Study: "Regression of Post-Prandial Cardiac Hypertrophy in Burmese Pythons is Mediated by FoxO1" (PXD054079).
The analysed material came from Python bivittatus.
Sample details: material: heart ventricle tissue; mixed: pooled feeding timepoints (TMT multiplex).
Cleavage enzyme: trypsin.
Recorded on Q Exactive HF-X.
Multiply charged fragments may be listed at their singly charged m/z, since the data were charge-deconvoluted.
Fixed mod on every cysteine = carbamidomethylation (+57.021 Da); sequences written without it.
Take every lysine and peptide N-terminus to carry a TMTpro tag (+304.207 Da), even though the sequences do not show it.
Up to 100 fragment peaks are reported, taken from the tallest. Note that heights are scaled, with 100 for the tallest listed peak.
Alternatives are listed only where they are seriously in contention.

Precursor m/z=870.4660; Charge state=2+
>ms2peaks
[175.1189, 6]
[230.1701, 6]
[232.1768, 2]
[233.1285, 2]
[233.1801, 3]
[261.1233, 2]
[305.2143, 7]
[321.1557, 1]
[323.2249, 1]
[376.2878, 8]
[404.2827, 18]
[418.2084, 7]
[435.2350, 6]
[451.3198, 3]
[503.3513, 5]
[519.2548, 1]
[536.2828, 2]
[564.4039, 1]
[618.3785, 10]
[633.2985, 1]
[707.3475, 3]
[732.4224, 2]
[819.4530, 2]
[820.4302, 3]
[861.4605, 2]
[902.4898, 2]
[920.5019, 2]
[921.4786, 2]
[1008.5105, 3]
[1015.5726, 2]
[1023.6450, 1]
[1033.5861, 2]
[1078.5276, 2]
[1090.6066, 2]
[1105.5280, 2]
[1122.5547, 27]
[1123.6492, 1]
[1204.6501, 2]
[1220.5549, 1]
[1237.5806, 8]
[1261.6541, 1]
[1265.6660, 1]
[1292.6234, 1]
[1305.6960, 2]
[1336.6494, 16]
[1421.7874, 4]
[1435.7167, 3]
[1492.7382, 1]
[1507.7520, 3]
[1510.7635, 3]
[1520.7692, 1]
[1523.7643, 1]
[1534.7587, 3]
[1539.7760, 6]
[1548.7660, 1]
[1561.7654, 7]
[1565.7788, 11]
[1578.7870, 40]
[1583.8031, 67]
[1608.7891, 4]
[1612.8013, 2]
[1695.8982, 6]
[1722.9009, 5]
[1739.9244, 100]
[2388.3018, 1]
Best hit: VVDNSTLGNTPYR
ID confidence: 99%
Precursor error: -0.0 ppm; Share of listed intensity explained: 57%; Backbone bonds with an ion: 11 of 12; Taxon: Python bivittatus; Order not shown by the fragments: P11-Y12
Matched peaks: 175.12 y1, 435.24 y3, 536.28 y4, 707.35 y6, 820.43 y7, 921.48 y8, 1008.51 y9, 1122.55 y10, 1237.58 y11, 1336.65 y12, 404.28 b1, 503.35 b2, 618.38 b3, 732.42 b4, 819.45 b5, 920.50 b6, 1033.59 b7, 1090.61 b8, 1204.65 b9, 1305.70 b10, 321.16 y2-17, 418.21 y3-17, 519.25 y4-17, 633.30 y5-17, 1105.53 y10-17, 1220.55 y11-17, 902.49 b6-18, 1015.57 b7-18, 376.29 a1, 861.46 parent-18^2, 1739.92 parent, 305.21 intact tag